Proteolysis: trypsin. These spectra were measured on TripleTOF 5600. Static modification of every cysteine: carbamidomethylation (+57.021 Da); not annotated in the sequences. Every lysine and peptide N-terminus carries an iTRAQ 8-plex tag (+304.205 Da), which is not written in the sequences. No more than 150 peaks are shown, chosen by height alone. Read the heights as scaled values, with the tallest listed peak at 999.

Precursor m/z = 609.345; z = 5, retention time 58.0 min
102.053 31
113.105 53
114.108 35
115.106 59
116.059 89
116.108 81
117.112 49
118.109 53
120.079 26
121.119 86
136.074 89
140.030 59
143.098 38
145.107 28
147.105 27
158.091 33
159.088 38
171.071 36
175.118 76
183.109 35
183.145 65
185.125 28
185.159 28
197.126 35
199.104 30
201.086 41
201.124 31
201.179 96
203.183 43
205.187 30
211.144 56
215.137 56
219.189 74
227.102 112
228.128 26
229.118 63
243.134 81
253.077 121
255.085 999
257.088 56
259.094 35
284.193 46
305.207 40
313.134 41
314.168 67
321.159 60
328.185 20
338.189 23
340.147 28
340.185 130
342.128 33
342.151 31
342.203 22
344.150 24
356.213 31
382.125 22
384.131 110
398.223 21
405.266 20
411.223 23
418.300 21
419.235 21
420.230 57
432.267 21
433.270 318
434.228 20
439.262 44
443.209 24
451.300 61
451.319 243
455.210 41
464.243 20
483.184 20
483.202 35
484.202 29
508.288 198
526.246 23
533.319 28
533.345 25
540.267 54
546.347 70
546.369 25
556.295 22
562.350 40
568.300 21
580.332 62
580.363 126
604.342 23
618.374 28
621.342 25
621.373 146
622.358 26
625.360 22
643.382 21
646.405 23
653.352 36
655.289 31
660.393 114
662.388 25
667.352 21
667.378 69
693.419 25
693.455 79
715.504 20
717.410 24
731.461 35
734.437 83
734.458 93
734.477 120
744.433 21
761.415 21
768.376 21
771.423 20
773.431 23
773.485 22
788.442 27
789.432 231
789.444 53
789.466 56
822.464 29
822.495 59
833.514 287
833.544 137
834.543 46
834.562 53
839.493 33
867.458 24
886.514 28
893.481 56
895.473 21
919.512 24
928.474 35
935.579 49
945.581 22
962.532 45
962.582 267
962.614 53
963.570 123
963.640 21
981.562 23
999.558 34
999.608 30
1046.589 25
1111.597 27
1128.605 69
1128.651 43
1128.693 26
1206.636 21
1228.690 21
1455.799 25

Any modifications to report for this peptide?
None.

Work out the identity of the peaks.
reporter	113.105
reporter	114.108
reporter	115.106
reporter	116.108
reporter	117.112
reporter	118.109
reporter	121.119
b1+	433.270
y1+	451.319
b2+	546.347
y2-H2O+	562.350
y2+	580.363
b3-NH3+	643.382
b3+	660.393
y3+	693.455
b4-H2O+	771.423
b4+	789.444
y4+	822.495
y5+	935.579
b6-H2O+	981.562
b6+	999.558
b7-NH3+	1111.597
b7+	1128.605
b10+	1455.799

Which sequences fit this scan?
QLNEPLEVIDPEIAEIIELEK
Match confidence: 0.99